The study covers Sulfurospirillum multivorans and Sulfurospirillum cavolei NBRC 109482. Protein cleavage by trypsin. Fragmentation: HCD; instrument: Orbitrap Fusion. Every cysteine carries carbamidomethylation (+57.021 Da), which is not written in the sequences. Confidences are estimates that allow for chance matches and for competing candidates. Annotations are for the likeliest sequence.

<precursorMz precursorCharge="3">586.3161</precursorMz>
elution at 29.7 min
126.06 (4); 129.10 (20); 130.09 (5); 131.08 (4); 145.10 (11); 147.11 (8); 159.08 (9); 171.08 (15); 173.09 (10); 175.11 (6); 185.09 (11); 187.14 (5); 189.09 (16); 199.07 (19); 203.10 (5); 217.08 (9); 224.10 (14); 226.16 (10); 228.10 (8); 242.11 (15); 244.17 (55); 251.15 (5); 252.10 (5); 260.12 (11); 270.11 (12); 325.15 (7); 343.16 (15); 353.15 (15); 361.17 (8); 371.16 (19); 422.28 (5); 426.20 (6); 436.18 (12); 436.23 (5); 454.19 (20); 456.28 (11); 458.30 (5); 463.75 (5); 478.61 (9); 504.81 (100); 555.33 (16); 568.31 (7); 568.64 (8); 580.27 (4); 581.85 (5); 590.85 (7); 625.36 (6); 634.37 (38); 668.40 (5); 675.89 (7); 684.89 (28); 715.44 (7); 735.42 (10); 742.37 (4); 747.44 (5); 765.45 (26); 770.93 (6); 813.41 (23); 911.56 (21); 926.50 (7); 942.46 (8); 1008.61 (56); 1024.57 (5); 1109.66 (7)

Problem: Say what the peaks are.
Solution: y1 +K = 147.11; y2 +P = 244.17; y4 +TL = 458.30; y6 +KE = 715.44; y8 +PV = 911.56; y8++ = 456.28; y9 +P = 1008.61; y9++ = 504.81; y10 +T = 1109.66; y10++ = 555.33; y11++ +A = 590.85; y12++ +S = 634.37; y13++ +T = 684.89; y14++ +T = 735.42; y15++ +A = 770.93; b2 +ES = 217.08; y1-H2O = 129.10; y1-NH3 = 130.09; y2-H2O = 226.16; y11-H2O++ = 581.85; y12-H2O++ = 625.36; y13-H2O++ = 675.89; b2-H2O = 199.07; b3-H2O = 270.11; b4-H2O = 371.16; a2 = 189.09; a3 = 260.12; int SA-CO = 131.08; int AT-CO = 145.10; int SA = 159.08; int AT = 173.09; int TT-CO = 175.11; int TT-H2O = 185.09; int TT = 203.10; int SATT = 361.17; int PPVK = 422.28; int PVKETL = 668.40

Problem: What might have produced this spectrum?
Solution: ESATTSATPPVKETLPK (0.99)

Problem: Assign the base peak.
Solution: The peak at m/z 504.81 is assigned to y9++, which represents the last 9 residues (PPVKETLPK), charge 2+.